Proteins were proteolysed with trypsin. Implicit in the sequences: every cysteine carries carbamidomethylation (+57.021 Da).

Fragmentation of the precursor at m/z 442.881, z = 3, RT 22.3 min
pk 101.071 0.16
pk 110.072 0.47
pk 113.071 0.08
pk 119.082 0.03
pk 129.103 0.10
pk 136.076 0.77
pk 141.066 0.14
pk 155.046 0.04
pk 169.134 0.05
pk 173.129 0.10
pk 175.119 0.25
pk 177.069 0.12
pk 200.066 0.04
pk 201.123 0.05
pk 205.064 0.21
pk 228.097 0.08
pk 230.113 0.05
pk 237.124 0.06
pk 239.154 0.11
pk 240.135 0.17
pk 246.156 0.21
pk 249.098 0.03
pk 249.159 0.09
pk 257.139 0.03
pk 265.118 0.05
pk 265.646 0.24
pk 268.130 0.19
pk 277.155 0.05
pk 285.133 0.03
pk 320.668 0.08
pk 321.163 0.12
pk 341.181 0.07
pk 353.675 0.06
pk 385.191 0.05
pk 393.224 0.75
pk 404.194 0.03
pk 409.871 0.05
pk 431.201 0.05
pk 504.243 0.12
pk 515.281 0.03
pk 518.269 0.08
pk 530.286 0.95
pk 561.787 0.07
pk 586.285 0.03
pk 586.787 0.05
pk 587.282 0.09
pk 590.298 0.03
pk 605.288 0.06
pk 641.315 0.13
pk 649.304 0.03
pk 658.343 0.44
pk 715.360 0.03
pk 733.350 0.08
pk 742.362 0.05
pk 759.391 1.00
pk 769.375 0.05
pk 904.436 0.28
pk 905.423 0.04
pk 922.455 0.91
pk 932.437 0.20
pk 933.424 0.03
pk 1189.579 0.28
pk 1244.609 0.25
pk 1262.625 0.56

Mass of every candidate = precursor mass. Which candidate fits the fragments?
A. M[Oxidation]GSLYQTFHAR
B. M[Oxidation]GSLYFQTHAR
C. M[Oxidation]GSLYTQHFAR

Answer: C (M[Oxidation]GSLYTQHFAR).

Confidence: very strong
Explained peaks:
  175.119 y1
  246.156 y2
  393.224 y3
  530.286 y4
  265.646 y4++
  658.343 y5
  759.391 y6
  922.455 y7
  518.269 y8++
  561.787 y9++
  590.298 y10++
  205.064 b2
  641.315 y5-NH3
  321.163 y5-NH3++
  742.362 y6-NH3
  904.436 y7-H2O
  905.423 y7-NH3
  141.066 b2-CH4SO
  228.097 b3-CH4SO
  341.181 b4-CH4SO
  504.243 b5-CH4SO
  733.350 b7-CH4SO
  177.069 a2
  173.129 int SL-CO
  201.123 int SL
  230.113 int TQ
  237.124 int YT-CO
  249.159 int LY-CO
  257.139 int HF-CO
  265.118 int YT
  277.155 int LY
  285.133 int HF
  101.071 Imm-Q
  110.072 Imm-H
  136.076 Imm-Y